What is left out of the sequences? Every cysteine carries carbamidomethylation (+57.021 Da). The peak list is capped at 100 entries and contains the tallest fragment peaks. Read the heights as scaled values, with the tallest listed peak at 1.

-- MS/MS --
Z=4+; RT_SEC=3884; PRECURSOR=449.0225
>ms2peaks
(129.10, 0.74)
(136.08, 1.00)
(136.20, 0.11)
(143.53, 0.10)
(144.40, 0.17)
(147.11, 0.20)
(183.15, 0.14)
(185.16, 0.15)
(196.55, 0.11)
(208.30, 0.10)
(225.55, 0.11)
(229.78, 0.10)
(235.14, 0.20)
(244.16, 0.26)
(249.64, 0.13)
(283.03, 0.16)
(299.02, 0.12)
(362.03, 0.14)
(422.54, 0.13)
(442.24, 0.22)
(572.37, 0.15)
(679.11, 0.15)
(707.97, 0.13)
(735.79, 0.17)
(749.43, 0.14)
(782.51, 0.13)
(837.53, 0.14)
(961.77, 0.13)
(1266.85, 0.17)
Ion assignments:
y1 +K	147.11
y2 +P	244.16
y5 +SLK	572.37
y7 +PI	782.51
b8^2	442.24
y1-H2O	129.10
a2	235.14
Imm-Y	136.08
Shortlist: {"YVLEAHGLKPISLKPK": "90%"}
Modified residues: none; Molecular formula: C85H141N21O21; Explained intensity: 51%; Bonds covered: 5 of 15; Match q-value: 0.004; Organism: Sparus aurata; Neutral mass: 1792.061 Da; Residues whose order the peaks leave open: Y1-L8, P10-I11, S12-K14

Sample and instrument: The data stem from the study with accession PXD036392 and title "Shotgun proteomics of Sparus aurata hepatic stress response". Organism of origin: Sparus aurata. The sample was digested using trypsin. Note that the instrument was Q Exactive.